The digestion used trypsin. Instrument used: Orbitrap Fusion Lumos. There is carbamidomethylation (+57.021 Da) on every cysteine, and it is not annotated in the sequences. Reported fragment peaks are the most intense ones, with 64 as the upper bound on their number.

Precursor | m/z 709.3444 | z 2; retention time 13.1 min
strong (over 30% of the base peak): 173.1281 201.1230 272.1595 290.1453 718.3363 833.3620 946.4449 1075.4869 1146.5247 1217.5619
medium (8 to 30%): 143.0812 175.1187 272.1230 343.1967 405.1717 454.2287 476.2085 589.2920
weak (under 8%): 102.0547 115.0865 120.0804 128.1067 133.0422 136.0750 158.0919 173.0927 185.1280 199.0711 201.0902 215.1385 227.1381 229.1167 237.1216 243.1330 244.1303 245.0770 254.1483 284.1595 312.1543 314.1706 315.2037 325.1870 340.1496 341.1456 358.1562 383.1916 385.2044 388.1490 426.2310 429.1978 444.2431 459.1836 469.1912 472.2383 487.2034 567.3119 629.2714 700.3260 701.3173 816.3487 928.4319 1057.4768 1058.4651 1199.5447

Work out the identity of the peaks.
| m/z | ion |
|---|---|
| 175.1187 | y1 +R |
| 290.1453 | y2 +D |
| 405.1717 | y3 +D |
| 476.2085 | y4 +A |
| 589.2920 | y5 +L |
| 718.3363 | y6 +E |
| 833.3620 | y7 +D |
| 946.4449 | y8 +L |
| 1075.4869 | y9 +E |
| 1146.5247 | y10 +A |
| 1217.5619 | y11 +A |
| 201.1230 | b2 +SI |
| 272.1595 | b3 +A |
| 343.1967 | b4 +A |
| 472.2383 | b5 +E |
| 158.0919 | y1-NH3 |
| 388.1490 | y3-NH3 |
| 459.1836 | y4-NH3 |
| 928.4319 | y8-H2O |
| 1057.4768 | y9-H2O |
| 1058.4651 | y9-NH3 |
| 1199.5447 | y11-H2O |
| 254.1483 | b3-H2O |
| 325.1870 | b4-H2O |
| 454.2287 | b5-H2O |
| 567.3119 | b6-H2O |
| 173.1281 | a2 |
| 315.2037 | a4 |
| 444.2431 | a5 |
| 115.0865 | internal AA-CO |
| 143.0812 | internal AA |
| 185.1280 | internal IA |
| 215.1385 | internal EL-CO |
| 229.1167 | internal LD |
| 243.1330 | internal EL |
| 245.0770 | internal DE |
| 272.1230 | internal AAE |
| 314.1706 | internal AEL |
| 385.2044 | internal IAAE |
| 429.1978 | internal AELD |
| 487.2034 | internal ELDE |
| 102.0547 | immonium E |

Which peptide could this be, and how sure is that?
SIAAELDELADDR, probability 0.99

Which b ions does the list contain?
b2, b3, b4 and b5.

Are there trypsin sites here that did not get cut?
None.

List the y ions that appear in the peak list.
y1, y2, y3, y4, y5, y6, y7, y8, y9, y10 and y11.